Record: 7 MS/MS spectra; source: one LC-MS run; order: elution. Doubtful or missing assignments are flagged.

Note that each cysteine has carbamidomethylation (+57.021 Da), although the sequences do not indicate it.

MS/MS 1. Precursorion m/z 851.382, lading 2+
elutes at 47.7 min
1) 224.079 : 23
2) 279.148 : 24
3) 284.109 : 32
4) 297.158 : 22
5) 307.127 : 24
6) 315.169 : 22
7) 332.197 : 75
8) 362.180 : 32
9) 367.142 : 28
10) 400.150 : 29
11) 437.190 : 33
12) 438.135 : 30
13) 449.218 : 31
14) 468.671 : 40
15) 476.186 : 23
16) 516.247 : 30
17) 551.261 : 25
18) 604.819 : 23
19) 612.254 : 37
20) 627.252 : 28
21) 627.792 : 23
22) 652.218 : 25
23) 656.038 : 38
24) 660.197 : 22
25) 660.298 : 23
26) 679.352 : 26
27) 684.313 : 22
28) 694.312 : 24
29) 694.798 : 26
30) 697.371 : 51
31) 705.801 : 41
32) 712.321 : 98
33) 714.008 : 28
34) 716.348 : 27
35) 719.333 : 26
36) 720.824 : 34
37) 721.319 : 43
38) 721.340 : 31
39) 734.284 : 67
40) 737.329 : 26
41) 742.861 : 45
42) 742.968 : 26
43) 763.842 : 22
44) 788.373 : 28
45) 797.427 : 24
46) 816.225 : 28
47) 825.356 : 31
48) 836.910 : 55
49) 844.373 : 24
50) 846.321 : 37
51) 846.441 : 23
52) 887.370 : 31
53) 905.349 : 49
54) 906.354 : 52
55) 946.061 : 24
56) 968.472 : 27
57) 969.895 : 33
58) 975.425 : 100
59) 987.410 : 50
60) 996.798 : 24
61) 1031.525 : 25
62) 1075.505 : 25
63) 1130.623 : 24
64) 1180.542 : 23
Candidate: no peptide assigned

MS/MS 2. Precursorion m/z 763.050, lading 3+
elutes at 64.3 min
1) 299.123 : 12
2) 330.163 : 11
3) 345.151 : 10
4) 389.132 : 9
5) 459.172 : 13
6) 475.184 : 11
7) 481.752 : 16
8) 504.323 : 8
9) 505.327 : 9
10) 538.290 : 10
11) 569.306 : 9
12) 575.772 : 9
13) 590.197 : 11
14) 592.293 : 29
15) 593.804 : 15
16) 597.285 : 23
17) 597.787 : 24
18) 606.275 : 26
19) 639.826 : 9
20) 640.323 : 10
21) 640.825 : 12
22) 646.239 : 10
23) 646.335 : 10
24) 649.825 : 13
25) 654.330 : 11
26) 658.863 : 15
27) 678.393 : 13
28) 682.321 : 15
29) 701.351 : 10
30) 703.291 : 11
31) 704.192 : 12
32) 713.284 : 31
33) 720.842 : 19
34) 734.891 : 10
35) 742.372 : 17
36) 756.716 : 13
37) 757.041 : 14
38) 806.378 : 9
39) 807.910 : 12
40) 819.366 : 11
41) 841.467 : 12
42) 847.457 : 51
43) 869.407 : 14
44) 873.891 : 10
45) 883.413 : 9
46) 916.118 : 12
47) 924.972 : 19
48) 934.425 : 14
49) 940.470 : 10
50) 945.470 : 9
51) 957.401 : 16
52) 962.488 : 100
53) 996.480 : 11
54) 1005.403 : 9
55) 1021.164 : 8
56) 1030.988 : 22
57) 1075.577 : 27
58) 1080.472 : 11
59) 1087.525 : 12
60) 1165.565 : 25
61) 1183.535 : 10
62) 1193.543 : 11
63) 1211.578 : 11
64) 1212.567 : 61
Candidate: Q[+0.9840]LEQ[+0.9840]LQGERGALDAELKACR, 15% / Q[+0.9840]LEQLQ[+0.9840]GERGALDAELKACR, 10% / QLEQ[+0.9840]LQ[+0.9840]GERGALDAELKACR, 5% / Q[+0.9840]LEQLQGER[+0.9840]GALDAELKACR, 5% / another sequence or form, 65%
These differ only in where the modification sits.
Ion assignments for the first candidate: 847.457: y(7), 962.488: y(8) +D, 481.752: y(8)^2, 1075.577: y(9) +L, 538.290: y(9)^2, 742.372: b(6), 945.470: y(8)-NH3, 593.804: y(11)-NH3^2, 597.285: b(5)-NH3

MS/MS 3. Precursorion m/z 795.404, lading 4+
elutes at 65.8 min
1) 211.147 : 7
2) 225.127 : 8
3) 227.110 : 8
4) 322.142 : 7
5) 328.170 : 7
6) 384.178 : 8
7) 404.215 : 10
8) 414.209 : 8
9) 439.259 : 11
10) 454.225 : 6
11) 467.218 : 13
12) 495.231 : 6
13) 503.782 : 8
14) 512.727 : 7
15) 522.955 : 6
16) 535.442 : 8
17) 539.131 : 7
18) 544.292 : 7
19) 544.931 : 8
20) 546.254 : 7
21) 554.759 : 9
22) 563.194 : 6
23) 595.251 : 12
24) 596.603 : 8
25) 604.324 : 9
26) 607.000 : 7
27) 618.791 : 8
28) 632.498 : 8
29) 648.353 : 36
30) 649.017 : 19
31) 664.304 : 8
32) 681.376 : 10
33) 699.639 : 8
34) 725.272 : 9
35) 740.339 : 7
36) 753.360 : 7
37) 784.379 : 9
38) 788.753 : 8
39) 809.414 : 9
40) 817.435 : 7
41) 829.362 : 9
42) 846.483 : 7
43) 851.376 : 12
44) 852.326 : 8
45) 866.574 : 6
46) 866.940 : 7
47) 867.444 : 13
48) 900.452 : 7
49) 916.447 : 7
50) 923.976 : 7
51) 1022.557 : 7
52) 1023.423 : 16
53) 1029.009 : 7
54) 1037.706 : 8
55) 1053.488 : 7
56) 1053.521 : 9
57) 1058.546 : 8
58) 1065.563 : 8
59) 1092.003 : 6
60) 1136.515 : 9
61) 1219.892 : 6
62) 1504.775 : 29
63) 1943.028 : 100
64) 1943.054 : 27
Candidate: unassigned

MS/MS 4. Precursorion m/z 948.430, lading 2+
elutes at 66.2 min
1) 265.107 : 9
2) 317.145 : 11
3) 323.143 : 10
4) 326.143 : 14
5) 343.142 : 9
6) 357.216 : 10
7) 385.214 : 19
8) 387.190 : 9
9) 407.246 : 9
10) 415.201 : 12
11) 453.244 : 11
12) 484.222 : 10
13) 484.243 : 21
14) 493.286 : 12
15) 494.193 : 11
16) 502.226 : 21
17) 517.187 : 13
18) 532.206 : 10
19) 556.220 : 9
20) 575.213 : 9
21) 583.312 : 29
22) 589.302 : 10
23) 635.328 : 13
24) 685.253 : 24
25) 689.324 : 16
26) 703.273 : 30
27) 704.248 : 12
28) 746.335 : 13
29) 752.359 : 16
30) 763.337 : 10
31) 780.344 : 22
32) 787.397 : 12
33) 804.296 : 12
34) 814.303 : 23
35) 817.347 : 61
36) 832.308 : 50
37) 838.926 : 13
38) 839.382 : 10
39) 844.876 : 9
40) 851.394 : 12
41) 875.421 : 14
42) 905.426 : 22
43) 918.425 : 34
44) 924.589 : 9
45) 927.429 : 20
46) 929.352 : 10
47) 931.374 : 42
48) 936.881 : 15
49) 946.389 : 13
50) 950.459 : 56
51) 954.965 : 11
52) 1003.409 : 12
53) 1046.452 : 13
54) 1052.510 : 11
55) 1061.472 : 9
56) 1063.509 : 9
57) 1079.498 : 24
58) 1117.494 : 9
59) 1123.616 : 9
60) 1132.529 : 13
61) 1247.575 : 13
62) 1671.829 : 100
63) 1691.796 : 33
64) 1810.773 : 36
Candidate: GFYPSDIAVEWESNGQP, 90%
Molecular formula: C86H118N20O29
Ion assignments: 502.226: y(5), 817.347: y(7) +WE, 946.389: y(8) +E, 851.394: b(8), 950.459: b(9) +V, 1079.498: b(10) +E, 929.352: y(8)-NH3, 1247.575: b(11)-H2O, 387.190: SDIA internal, 484.243: PSDIA internal, 532.206: EWES internal, 583.312: PSDIAV internal

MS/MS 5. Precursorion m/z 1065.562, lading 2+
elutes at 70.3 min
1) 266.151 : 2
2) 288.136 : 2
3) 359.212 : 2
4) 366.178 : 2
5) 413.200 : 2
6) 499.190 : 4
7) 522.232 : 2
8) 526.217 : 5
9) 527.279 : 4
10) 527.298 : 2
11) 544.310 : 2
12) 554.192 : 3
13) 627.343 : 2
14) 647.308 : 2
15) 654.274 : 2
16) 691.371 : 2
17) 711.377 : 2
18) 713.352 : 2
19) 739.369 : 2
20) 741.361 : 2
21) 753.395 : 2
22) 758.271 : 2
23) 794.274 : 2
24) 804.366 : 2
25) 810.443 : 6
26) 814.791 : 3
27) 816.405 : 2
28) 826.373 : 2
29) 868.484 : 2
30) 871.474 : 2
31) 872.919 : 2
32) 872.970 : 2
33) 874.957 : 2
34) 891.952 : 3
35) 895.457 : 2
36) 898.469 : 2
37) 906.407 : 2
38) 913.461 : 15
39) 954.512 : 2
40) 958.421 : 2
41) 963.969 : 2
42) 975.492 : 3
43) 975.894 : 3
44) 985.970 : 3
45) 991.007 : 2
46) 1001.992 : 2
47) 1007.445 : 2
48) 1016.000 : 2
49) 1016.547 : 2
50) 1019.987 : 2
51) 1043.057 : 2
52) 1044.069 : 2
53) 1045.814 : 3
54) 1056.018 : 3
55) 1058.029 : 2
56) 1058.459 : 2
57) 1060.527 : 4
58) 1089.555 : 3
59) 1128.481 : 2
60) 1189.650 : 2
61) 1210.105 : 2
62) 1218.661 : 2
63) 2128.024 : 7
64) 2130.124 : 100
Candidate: [+27.9949]-RTVAAPSVFIFPPSDEQLK, 35% / another sequence or form, 65%
Ion assignments: 816.405: y(7), 913.461: y(8) +P, 1060.527: y(9) +F, 527.298: b(5), 711.377: b(7) +PS, 810.443: b(8) +V, 895.457: y(8)-H2O, 2130.124: parent

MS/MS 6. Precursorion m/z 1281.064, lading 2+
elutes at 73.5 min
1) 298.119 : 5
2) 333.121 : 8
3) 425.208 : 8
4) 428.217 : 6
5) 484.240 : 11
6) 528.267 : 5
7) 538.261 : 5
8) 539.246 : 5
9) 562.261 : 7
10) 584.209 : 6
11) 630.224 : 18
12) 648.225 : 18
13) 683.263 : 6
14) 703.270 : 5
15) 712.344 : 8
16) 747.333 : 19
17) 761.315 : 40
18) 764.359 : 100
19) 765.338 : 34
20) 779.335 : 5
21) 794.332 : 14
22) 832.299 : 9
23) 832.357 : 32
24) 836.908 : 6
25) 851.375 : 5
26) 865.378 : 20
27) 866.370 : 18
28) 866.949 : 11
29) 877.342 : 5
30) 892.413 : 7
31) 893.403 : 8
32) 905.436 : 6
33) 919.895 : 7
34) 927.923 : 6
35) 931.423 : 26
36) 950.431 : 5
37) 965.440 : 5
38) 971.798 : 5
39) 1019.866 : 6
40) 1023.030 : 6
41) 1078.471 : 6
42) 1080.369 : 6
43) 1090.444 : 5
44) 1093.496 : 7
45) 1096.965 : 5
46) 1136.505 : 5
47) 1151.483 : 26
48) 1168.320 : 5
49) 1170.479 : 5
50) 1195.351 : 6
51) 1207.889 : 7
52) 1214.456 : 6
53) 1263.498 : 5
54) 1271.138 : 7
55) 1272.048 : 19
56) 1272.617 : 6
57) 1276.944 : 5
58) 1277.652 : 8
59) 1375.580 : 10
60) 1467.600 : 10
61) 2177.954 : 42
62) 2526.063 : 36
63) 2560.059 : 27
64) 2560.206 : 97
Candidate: unknown

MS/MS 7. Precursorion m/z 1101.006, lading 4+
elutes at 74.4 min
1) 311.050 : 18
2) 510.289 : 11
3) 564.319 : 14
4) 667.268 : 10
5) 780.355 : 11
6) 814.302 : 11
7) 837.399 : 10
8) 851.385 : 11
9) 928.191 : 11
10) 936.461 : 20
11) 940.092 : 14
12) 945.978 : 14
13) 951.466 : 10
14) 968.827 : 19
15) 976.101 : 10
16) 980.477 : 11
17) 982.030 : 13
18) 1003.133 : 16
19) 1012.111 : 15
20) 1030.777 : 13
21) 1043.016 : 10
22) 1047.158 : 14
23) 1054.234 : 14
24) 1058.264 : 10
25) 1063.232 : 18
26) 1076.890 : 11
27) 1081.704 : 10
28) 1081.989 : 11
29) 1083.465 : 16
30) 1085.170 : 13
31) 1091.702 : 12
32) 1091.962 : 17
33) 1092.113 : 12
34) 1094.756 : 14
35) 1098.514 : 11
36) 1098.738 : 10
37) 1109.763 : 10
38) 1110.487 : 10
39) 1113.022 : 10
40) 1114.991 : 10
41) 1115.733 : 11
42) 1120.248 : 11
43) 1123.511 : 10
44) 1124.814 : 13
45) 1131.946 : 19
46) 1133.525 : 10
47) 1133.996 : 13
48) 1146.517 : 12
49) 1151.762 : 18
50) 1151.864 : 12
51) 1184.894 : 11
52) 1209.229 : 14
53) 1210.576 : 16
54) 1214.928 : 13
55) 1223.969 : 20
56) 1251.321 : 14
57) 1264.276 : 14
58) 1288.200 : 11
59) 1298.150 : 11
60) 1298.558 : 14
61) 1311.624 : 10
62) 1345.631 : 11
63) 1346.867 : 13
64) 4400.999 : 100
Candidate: GFYPSDIAVEWESN[+0.9840]GQPEN[+0.9840]NYKTTPPVLDSDGSFFLYSK, 20% / GFYPSDIAVEWESN[+0.9840]GQPENN[+0.9840]YKTTPPVLDSDGSFFLYSK, 20% / GFYPSDIAVEWESN[+0.9840]GQ[+0.9840]PENNYKTTPPVLDSDGSFFLYSK, 10% / another sequence or form, 50%
These differ only in where the modification sits.
Ion assignments for the first candidate: 510.289: y(4), 1003.133: y(27)^3, 667.268: b(6), 780.355: b(7) +I, 851.385: b(8) +A, 1133.525: y(10)-NH3, 4400.999: parent

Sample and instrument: Peptides were produced with trypsin as the protease. The data come from Q Exactive.